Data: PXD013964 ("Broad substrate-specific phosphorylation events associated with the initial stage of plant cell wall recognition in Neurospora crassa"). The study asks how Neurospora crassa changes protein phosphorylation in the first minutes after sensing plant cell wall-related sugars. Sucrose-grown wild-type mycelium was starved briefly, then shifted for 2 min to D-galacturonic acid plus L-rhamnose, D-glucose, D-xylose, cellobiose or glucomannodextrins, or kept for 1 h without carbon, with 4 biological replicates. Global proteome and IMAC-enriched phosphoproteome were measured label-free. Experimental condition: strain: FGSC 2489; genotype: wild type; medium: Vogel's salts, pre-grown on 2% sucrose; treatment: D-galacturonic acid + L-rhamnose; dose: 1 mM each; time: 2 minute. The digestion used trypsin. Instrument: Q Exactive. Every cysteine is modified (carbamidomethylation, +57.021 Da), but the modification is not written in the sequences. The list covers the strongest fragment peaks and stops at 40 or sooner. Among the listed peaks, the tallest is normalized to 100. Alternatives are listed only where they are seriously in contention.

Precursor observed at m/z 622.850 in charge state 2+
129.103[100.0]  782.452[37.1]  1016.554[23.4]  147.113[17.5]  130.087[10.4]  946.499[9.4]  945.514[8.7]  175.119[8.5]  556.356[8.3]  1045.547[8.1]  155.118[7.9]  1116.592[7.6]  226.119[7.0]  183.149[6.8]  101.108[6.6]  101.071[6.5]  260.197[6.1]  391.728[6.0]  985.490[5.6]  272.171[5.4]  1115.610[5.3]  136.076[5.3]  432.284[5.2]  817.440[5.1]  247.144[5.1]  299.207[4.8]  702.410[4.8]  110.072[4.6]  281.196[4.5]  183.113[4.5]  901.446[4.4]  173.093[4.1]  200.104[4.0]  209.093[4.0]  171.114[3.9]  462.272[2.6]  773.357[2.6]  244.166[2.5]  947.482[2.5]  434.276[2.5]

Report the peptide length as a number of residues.
Residues: 12.

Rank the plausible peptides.
KAVEDAQATALK
Probability: 0.90

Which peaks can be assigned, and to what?
| m/z | ion |
|---|---|
| 147.113 | y1+ |
| 260.197 | y2+ |
| 432.284 | y4+ |
| 702.410 | y7+ |
| 817.440 | y8+ |
| 946.499 | y9+ |
| 1045.547 | y10+ |
| 1116.592 | y11+ |
| 299.207 | b3+ |
| 985.490 | b10+ |
| 129.103 | y1-H2O+ |
| 130.087 | y1-NH3+ |
| 183.113 | b2-NH3+ |
| 281.196 | b3-H2O+ |
| 101.108 | a1+ |
| 101.071 | imm(Q) |

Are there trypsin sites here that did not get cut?
The number of missed sites is 1: after K1.

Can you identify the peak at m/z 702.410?
m/z 702.410 is assigned as y7+, that is, the last 7 residues (AQATALK), charge 1+.

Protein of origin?
Elongation factor 1-gamma (NCU03826, Q7S7R7), residues 124 to 135.

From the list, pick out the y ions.
y1, y2, y4, y7, y8, y9, y10 and y11.